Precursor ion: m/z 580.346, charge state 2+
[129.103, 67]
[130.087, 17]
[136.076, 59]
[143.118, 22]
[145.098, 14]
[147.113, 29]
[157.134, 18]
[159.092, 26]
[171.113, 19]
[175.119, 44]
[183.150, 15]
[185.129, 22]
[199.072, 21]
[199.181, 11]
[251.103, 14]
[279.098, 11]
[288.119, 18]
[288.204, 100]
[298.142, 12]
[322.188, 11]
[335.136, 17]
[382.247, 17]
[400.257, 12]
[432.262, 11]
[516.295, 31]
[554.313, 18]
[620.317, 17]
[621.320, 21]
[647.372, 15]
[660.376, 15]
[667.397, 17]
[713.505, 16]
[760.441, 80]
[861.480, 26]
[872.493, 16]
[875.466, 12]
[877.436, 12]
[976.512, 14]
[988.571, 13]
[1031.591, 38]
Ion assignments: 175.119 is y1 +R, 288.204 is y2 +I, 760.441 is y6, 861.480 is y7 +T, 1031.591 is y9 +GL, 516.295 is y9^2+, 400.257 is b4, 872.493 is b8, 382.247 is b4-H2O
Leading candidate: KGLTPLFDIR
Confidence in the match: 99%
Theoretical neutral mass: 1158.6761 Da; Share of listed intensity explained: 38%; Backbone bonds with an ion: 5 of 9; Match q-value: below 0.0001; Protein match: RNA helicase (100101216, A5JPM0); Species: Bombyx mori

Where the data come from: Taxonomy: Bombyx mori. Sample conditions: material: whole animal; time: pupa, day 3 post-pupation; stage: pupa. Peptides were produced with trypsin as the protease. These are HCD spectra acquired on Orbitrap Exploris 480.